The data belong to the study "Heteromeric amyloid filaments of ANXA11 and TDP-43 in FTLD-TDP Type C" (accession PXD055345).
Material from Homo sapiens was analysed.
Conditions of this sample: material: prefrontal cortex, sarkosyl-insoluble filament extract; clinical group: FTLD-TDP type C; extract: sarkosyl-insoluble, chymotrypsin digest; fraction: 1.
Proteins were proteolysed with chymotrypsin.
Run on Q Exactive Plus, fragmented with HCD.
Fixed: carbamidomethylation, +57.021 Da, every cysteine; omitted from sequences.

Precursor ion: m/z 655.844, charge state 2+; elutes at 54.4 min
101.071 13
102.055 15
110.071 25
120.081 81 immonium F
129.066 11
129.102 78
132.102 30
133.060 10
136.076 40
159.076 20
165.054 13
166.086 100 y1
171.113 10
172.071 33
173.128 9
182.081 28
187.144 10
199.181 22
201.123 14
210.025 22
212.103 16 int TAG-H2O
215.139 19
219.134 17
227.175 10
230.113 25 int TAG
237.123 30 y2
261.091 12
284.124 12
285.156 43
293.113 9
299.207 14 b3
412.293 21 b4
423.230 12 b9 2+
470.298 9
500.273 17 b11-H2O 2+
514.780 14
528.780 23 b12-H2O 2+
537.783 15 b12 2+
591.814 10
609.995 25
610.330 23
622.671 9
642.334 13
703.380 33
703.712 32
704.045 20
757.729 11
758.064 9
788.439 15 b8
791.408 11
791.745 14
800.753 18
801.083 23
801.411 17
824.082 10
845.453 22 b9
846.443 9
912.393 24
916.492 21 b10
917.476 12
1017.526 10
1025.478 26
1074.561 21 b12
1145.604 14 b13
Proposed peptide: KAVIGM[Oxidation]TAGATGAF 99%
Molecular formula: C57H95N15O18S | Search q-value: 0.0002 | Source protein: Mitochondrial 2-oxoglutarate/malate carrier protein (SLC25A11, Q02978) | Residues: 122-135 | Species: Homo sapiens | Neutral mass: 1309.673 Da | Order not fixed by the main ion series: K1-V3, G5-A8, T11-G12